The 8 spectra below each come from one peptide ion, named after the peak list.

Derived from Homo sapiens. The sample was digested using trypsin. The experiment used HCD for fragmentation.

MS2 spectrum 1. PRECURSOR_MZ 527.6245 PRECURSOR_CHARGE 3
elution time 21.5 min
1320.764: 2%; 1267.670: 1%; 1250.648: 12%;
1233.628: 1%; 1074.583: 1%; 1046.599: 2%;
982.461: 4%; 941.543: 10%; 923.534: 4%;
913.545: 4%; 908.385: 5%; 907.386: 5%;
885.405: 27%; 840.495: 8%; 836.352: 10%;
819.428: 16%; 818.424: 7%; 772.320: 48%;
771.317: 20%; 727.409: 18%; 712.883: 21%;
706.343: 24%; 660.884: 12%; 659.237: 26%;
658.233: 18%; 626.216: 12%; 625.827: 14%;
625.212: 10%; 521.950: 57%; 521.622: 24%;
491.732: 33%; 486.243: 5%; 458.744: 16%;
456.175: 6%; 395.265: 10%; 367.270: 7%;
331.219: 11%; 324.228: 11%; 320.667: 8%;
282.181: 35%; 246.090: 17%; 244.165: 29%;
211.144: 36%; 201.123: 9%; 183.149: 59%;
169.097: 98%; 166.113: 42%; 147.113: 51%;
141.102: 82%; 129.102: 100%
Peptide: RLESLGALTHGDRR 90%
Modifications: none; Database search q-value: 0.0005
Ions assigned:
1320.764: 2% unassigned; 1267.670: 1% unassigned; 1250.648: 12% b12;
1233.628: 1% b12-NH3; 1074.583: 1% unassigned; 1046.599: 2% unassigned;
982.461: 4% unassigned; 941.543: 10% b9; 923.534: 4% b9-H2O;
913.545: 4% a9; 908.385: 5% unassigned; 907.386: 5% unassigned;
885.405: 27% unassigned; 840.495: 8% b8; 836.352: 10% unassigned;
819.428: 16% unassigned; 818.424: 7% unassigned; 772.320: 48% unassigned;
771.317: 20% unassigned; 727.409: 18% b7; 712.883: 21% y13 2+;
706.343: 24% unassigned; 660.884: 12% unassigned; 659.237: 26% unassigned;
658.233: 18% unassigned; 626.216: 12% unassigned; 625.827: 14% b12 2+;
625.212: 10% unassigned; 521.950: 57% parent-NH3 3+; 521.622: 24% parent-H2O 3+;
491.732: 33% unassigned; 486.243: 5% y4-NH3; 458.744: 16% unassigned;
456.175: 6% unassigned; 395.265: 10% unassigned; 367.270: 7% unassigned;
331.219: 11% y2; 324.228: 11% unassigned; 320.667: 8% y5 2+;
282.181: 35% unassigned; 246.090: 17% unassigned; 244.165: 29% unassigned;
211.144: 36% unassigned; 201.123: 9% unassigned; 183.149: 59% unassigned;
169.097: 98% unassigned; 166.113: 42% y2 2+; 147.113: 51% unassigned;
141.102: 82% unassigned; 129.102: 100% unassigned

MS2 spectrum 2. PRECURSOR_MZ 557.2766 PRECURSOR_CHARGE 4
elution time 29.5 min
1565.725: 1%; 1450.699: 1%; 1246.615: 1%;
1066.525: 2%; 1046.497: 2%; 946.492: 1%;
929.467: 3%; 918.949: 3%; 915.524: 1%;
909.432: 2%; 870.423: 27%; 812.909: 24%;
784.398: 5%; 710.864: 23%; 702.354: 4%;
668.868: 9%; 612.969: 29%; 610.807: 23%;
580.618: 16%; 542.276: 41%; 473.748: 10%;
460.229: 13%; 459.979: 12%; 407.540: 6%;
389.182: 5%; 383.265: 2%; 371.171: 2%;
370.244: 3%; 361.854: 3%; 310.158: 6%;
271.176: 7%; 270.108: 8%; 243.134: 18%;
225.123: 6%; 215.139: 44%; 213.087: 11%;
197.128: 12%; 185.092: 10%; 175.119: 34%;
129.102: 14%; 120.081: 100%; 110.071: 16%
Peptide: ELFPDGFSIHHAGMLRQDR 99%
Modifications: none; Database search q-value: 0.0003; From protein: Activating signal cointegrator 1 complex subunit 3 (ASCC3, Q8N3C0)
Ions assigned:
1565.725: 1% unassigned; 1450.699: 1% unassigned; 1246.615: 1% unassigned;
1066.525: 2% y9-NH3; 1046.497: 2% unassigned; 946.492: 1% y8;
929.467: 3% y8-NH3; 918.949: 3% y16 2+; 915.524: 1% unassigned;
909.432: 2% unassigned; 870.423: 27% y15 2+; 812.909: 24% y14 2+;
784.398: 5% y13 2+; 710.864: 23% y12 2+; 702.354: 4% y12-NH3 2+;
668.868: 9% unassigned; 612.969: 29% y16 3+; 610.807: 23% y10 2+;
580.618: 16% y15 3+; 542.276: 41% y9 2+; 473.748: 10% y8 2+;
460.229: 13% y16 4+ M+1; 459.979: 12% y16 4+; 407.540: 6% y10 3+;
389.182: 5% unassigned; 383.265: 2% unassigned; 371.171: 2% unassigned;
370.244: 3% unassigned; 361.854: 3% y9 3+; 310.158: 6% unassigned;
271.176: 7% unassigned; 270.108: 8% internal PDG; 243.134: 18% b2;
225.123: 6% b2-H2O; 215.139: 44% a2; 213.087: 11% internal PD;
197.128: 12% unassigned; 185.092: 10% internal PD-CO; 175.119: 34% y1;
129.102: 14% unassigned; 120.081: 100% imm F; 110.071: 16% imm H

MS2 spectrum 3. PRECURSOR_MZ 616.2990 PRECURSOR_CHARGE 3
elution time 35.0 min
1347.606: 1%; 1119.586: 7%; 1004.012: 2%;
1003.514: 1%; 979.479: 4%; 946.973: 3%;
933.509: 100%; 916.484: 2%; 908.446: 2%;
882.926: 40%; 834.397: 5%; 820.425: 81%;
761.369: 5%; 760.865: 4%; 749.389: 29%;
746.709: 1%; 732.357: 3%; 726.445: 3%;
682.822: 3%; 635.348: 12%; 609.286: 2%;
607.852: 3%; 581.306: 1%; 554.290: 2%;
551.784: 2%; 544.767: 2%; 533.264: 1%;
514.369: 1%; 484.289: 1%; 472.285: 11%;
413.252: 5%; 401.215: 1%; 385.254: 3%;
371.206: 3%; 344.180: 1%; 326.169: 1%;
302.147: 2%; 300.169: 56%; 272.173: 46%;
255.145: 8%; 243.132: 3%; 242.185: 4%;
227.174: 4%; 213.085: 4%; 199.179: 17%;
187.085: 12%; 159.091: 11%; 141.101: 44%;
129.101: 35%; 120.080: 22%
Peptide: GGFSEVYKAFDLTEQR 90%
Modifications: none; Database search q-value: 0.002; From protein: Serine/threonine-protein kinase tousled-like 2 (TLK2, Q86UE8)
Ions assigned:
1347.606: 1% unassigned; 1119.586: 7% unassigned; 1004.012: 2% unassigned;
1003.514: 1% unassigned; 979.479: 4% y8; 946.973: 3% unassigned;
933.509: 100% unassigned; 916.484: 2% unassigned; 908.446: 2% y7;
882.926: 40% unassigned; 834.397: 5% unassigned; 820.425: 81% unassigned;
761.369: 5% y6; 760.865: 4% unassigned; 749.389: 29% unassigned;
746.709: 1% unassigned; 732.357: 3% unassigned; 726.445: 3% unassigned;
682.822: 3% unassigned; 635.348: 12% unassigned; 609.286: 2% unassigned;
607.852: 3% unassigned; 581.306: 1% unassigned; 554.290: 2% y9 2+;
551.784: 2% unassigned; 544.767: 2% unassigned; 533.264: 1% y4;
514.369: 1% unassigned; 484.289: 1% unassigned; 472.285: 11% unassigned;
413.252: 5% unassigned; 401.215: 1% unassigned; 385.254: 3% unassigned;
371.206: 3% unassigned; 344.180: 1% unassigned; 326.169: 1% unassigned;
302.147: 2% unassigned; 300.169: 56% unassigned; 272.173: 46% unassigned;
255.145: 8% unassigned; 243.132: 3% unassigned; 242.185: 4% unassigned;
227.174: 4% unassigned; 213.085: 4% unassigned; 199.179: 17% unassigned;
187.085: 12% unassigned; 159.091: 11% unassigned; 141.101: 44% unassigned;
129.101: 35% unassigned; 120.080: 22% imm F

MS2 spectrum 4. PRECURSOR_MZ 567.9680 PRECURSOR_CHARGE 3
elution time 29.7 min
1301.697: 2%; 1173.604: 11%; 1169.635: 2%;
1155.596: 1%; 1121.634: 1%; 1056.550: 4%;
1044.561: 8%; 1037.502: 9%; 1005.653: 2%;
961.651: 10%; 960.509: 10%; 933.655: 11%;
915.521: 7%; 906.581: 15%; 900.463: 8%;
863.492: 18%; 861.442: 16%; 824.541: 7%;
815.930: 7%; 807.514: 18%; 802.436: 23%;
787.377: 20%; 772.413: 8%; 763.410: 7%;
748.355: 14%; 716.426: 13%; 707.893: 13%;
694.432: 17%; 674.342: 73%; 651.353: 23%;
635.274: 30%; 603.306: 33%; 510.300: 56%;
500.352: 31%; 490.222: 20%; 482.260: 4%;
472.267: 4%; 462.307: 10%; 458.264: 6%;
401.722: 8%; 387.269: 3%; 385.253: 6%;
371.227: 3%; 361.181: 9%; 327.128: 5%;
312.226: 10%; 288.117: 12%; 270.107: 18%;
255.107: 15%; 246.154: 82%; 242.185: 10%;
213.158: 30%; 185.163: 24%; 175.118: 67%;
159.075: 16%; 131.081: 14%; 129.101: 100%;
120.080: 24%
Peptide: ASELKEEIKALEDAR 99%
Modifications: none; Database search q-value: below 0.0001; From protein: Condensin complex subunit 3 (NCAPG, Q9BPX3)
Ions assigned:
1301.697: 2% y11; 1173.604: 11% y10; 1169.635: 2% unassigned;
1155.596: 1% y10-H2O; 1121.634: 1% unassigned; 1056.550: 4% unassigned;
1044.561: 8% y9; 1037.502: 9% unassigned; 1005.653: 2% unassigned;
961.651: 10% unassigned; 960.509: 10% unassigned; 933.655: 11% unassigned;
915.521: 7% y8; 906.581: 15% unassigned; 900.463: 8% b8;
863.492: 18% unassigned; 861.442: 16% unassigned; 824.541: 7% unassigned;
815.930: 7% y14 2+; 807.514: 18% unassigned; 802.436: 23% y7;
787.377: 20% b7; 772.413: 8% y13 2+; 763.410: 7% y13-H2O 2+;
748.355: 14% unassigned; 716.426: 13% unassigned; 707.893: 13% y12 2+;
694.432: 17% unassigned; 674.342: 73% y6; 651.353: 23% y11 2+;
635.274: 30% unassigned; 603.306: 33% y5; 510.300: 56% unassigned;
500.352: 31% unassigned; 490.222: 20% y4; 482.260: 4% unassigned;
472.267: 4% y12 3+; 462.307: 10% unassigned; 458.264: 6% y8 2+;
401.722: 8% y7 2+; 387.269: 3% unassigned; 385.253: 6% unassigned;
371.227: 3% internal ELK; 361.181: 9% y3; 327.128: 5% unassigned;
312.226: 10% unassigned; 288.117: 12% b3; 270.107: 18% b3-H2O;
255.107: 15% unassigned; 246.154: 82% y2; 242.185: 10% internal LK;
213.158: 30% unassigned; 185.163: 24% unassigned; 175.118: 67% y1;
159.075: 16% b2; 131.081: 14% a2; 129.101: 100% unassigned;
120.080: 24% unassigned

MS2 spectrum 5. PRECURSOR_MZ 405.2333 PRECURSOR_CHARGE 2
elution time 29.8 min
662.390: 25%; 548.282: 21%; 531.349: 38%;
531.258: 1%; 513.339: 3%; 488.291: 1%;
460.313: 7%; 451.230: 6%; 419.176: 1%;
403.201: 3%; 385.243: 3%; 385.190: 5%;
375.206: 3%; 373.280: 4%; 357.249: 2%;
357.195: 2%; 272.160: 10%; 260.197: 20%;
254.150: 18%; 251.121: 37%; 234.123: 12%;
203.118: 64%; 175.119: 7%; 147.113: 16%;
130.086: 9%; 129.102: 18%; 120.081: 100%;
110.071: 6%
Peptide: FMASILK 99%
Modifications: none; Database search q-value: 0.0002
Ions assigned:
662.390: 25% y6; 548.282: 21% unassigned; 531.349: 38% y5;
531.258: 1% unassigned; 513.339: 3% y5-H2O; 488.291: 1% unassigned;
460.313: 7% y4; 451.230: 6% unassigned; 419.176: 1% b4-H2O;
403.201: 3% internal MASI; 385.243: 3% internal ASIL; 385.190: 5% unassigned;
375.206: 3% unassigned; 373.280: 4% y3; 357.249: 2% unassigned;
357.195: 2% unassigned; 272.160: 10% internal ASI; 260.197: 20% y2;
254.150: 18% internal ASI-H2O; 251.121: 37% a2; 234.123: 12% unassigned;
203.118: 64% unassigned; 175.119: 7% unassigned; 147.113: 16% y1;
130.086: 9% y1-NH3; 129.102: 18% y1-H2O; 120.081: 100% imm F;
110.071: 6% unassigned

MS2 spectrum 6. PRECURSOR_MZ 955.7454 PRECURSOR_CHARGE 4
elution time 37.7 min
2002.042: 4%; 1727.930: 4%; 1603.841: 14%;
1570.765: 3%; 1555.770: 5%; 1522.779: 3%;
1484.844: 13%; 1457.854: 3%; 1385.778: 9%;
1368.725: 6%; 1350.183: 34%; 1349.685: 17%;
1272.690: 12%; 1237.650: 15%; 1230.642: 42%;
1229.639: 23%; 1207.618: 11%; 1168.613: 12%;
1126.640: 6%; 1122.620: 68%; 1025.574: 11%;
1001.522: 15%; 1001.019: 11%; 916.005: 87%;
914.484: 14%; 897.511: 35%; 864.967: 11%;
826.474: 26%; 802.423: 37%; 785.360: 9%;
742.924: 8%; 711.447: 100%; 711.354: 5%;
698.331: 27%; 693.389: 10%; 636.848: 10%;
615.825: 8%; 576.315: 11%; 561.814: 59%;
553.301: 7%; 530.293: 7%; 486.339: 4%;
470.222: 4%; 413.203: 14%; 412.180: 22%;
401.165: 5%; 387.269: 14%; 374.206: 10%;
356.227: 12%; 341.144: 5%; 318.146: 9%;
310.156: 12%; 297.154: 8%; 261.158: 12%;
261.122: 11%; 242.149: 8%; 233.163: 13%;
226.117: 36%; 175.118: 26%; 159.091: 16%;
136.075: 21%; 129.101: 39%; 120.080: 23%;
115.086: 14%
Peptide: FLLGRKEEEAVLVGGEWSPSLDGLDPQADPQVLVR 90%
Modifications: none; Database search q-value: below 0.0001; From protein: Cell cycle and apoptosis regulator protein 2 (CCAR2, Q8N163)
Ions assigned:
2002.042: 4% unassigned; 1727.930: 4% b16; 1603.841: 14% unassigned;
1570.765: 3% unassigned; 1555.770: 5% unassigned; 1522.779: 3% y14;
1484.844: 13% b13; 1457.854: 3% unassigned; 1385.778: 9% b12;
1368.725: 6% unassigned; 1350.183: 34% b25 2+ M+1; 1349.685: 17% b25 2+;
1272.690: 12% b11; 1237.650: 15% y11; 1230.642: 42% unassigned;
1229.639: 23% unassigned; 1207.618: 11% unassigned; 1168.613: 12% unassigned;
1126.640: 6% unassigned; 1122.620: 68% y10; 1025.574: 11% y9;
1001.522: 15% b18 2+ M+1; 1001.019: 11% b18 2+; 916.005: 87% unassigned;
914.484: 14% unassigned; 897.511: 35% y8; 864.967: 11% unassigned;
826.474: 26% y7; 802.423: 37% unassigned; 785.360: 9% unassigned;
742.924: 8% b13 2+; 711.447: 100% y6; 711.354: 5% unassigned;
698.331: 27% unassigned; 693.389: 10% b12 2+; 636.848: 10% b11 2+;
615.825: 8% unassigned; 576.315: 11% unassigned; 561.814: 59% y10 2+;
553.301: 7% y10-NH3 2+; 530.293: 7% unassigned; 486.339: 4% y4;
470.222: 4% internal PSLDG; 413.203: 14% internal PSLD; 412.180: 22% internal DPQA;
401.165: 5% internal DGLD; 387.269: 14% y3; 374.206: 10% unassigned;
356.227: 12% y6 2+; 341.144: 5% internal DPQ; 318.146: 9% unassigned;
310.156: 12% unassigned; 297.154: 8% internal PQA; 261.158: 12% b2;
261.122: 11% unassigned; 242.149: 8% unassigned; 233.163: 13% a2;
226.117: 36% internal PQ; 175.118: 26% y1; 159.091: 16% imm W;
136.075: 21% unassigned; 129.101: 39% unassigned; 120.080: 23% imm F;
115.086: 14% unassigned

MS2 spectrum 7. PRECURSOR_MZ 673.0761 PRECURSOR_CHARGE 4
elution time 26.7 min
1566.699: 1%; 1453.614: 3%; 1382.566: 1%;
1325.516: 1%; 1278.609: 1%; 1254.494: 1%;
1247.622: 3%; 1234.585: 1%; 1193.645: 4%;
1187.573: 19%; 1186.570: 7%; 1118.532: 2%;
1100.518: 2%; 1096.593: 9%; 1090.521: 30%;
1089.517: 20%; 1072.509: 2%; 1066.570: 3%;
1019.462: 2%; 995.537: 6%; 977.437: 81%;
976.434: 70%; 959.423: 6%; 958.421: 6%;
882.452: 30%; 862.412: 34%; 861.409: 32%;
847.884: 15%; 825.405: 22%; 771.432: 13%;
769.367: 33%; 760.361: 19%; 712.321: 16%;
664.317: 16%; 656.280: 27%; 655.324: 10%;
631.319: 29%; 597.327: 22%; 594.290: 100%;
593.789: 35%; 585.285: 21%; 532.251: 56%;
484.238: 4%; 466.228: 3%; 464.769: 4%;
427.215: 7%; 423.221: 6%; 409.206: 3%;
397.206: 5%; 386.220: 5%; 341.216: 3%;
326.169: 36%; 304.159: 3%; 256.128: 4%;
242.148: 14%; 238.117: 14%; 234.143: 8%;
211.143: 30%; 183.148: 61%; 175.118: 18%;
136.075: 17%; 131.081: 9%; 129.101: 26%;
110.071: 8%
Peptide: IQKYEEAEKDC(+57.02)TQAILLDGSYSK 90%
Modifications: carbamidomethylation on C11; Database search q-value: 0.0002; From protein: RNA polymerase II-associated protein 3 (RPAP3, Q9H6T3)
Ions assigned:
1566.699: 1% unassigned; 1453.614: 3% unassigned; 1382.566: 1% unassigned;
1325.516: 1% unassigned; 1278.609: 1% unassigned; 1254.494: 1% unassigned;
1247.622: 3% unassigned; 1234.585: 1% b10; 1193.645: 4% unassigned;
1187.573: 19% unassigned; 1186.570: 7% unassigned; 1118.532: 2% unassigned;
1100.518: 2% unassigned; 1096.593: 9% unassigned; 1090.521: 30% unassigned;
1089.517: 20% unassigned; 1072.509: 2% unassigned; 1066.570: 3% y10;
1019.462: 2% unassigned; 995.537: 6% y9; 977.437: 81% unassigned;
976.434: 70% unassigned; 959.423: 6% unassigned; 958.421: 6% unassigned;
882.452: 30% y8; 862.412: 34% unassigned; 861.409: 32% unassigned;
847.884: 15% b14 2+; 825.405: 22% unassigned; 771.432: 13% unassigned;
769.367: 33% y7; 760.361: 19% unassigned; 712.321: 16% unassigned;
664.317: 16% unassigned; 656.280: 27% y6; 655.324: 10% unassigned;
631.319: 29% unassigned; 597.327: 22% unassigned; 594.290: 100% unassigned;
593.789: 35% unassigned; 585.285: 21% unassigned; 532.251: 56% unassigned;
484.238: 4% y4; 466.228: 3% y4-H2O; 464.769: 4% unassigned;
427.215: 7% unassigned; 423.221: 6% unassigned; 409.206: 3% unassigned;
397.206: 5% y3; 386.220: 5% unassigned; 341.216: 3% unassigned;
326.169: 36% unassigned; 304.159: 3% unassigned; 256.128: 4% unassigned;
242.148: 14% b2; 238.117: 14% unassigned; 234.143: 8% y2;
211.143: 30% unassigned; 183.148: 61% unassigned; 175.118: 18% unassigned;
136.075: 17% imm Y; 131.081: 9% unassigned; 129.101: 26% y1-H2O;
110.071: 8% unassigned

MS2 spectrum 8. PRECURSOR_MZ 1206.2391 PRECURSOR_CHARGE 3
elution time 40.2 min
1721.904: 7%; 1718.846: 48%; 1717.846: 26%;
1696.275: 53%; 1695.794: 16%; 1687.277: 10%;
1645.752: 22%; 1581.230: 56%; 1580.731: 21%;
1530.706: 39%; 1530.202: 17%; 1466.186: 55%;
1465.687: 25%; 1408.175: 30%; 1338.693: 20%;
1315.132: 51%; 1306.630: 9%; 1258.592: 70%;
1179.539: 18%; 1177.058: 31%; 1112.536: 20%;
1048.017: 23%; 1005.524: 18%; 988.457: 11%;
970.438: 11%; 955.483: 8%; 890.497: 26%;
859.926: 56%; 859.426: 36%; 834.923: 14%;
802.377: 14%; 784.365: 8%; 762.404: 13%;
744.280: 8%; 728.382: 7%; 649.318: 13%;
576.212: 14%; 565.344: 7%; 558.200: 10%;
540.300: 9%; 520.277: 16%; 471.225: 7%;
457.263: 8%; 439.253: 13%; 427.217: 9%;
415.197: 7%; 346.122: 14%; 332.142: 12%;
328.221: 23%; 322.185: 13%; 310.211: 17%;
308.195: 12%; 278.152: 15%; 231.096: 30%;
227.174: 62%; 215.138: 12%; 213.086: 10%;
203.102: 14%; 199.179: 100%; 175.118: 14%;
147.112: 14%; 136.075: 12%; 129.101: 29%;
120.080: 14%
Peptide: LLTETEDWLYEEGEDQAKQAYVDKLEELMK 99%
Modifications: none; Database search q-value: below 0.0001; From protein: Heat shock protein 105 kDa (HSPH1, Q92598)
Ions assigned:
1721.904: 7% unassigned; 1718.846: 48% unassigned; 1717.846: 26% unassigned;
1696.275: 53% unassigned; 1695.794: 16% unassigned; 1687.277: 10% unassigned;
1645.752: 22% unassigned; 1581.230: 56% y26 2+ M+1; 1580.731: 21% y26 2+;
1530.706: 39% y25 2+ M+1; 1530.202: 17% y25 2+; 1466.186: 55% y24 2+ M+1;
1465.687: 25% y24 2+; 1408.175: 30% y23 2+; 1338.693: 20% y11;
1315.132: 51% y22 2+; 1306.630: 9% unassigned; 1258.592: 70% y21 2+;
1179.539: 18% unassigned; 1177.058: 31% y20 2+; 1112.536: 20% y19 2+;
1048.017: 23% y18 2+; 1005.524: 18% y8; 988.457: 11% b8;
970.438: 11% b8-H2O; 955.483: 8% unassigned; 890.497: 26% y7;
859.926: 56% unassigned; 859.426: 36% unassigned; 834.923: 14% unassigned;
802.377: 14% b7; 784.365: 8% b7-H2O; 762.404: 13% y6;
744.280: 8% unassigned; 728.382: 7% unassigned; 649.318: 13% y5;
576.212: 14% unassigned; 565.344: 7% unassigned; 558.200: 10% unassigned;
540.300: 9% b5-H2O; 520.277: 16% y4; 471.225: 7% unassigned;
457.263: 8% b4; 439.253: 13% b4-H2O; 427.217: 9% unassigned;
415.197: 7% internal DWL; 346.122: 14% internal TED; 332.142: 12% internal TET;
328.221: 23% b3; 322.185: 13% unassigned; 310.211: 17% b3-H2O;
308.195: 12% unassigned; 278.152: 15% y2; 231.096: 30% internal TE;
227.174: 62% b2; 215.138: 12% internal LT; 213.086: 10% internal TE-H2O;
203.102: 14% internal TE-CO; 199.179: 100% a2; 175.118: 14% unassigned;
147.112: 14% y1; 136.075: 12% imm Y; 129.101: 29% y1-H2O;
120.080: 14% unassigned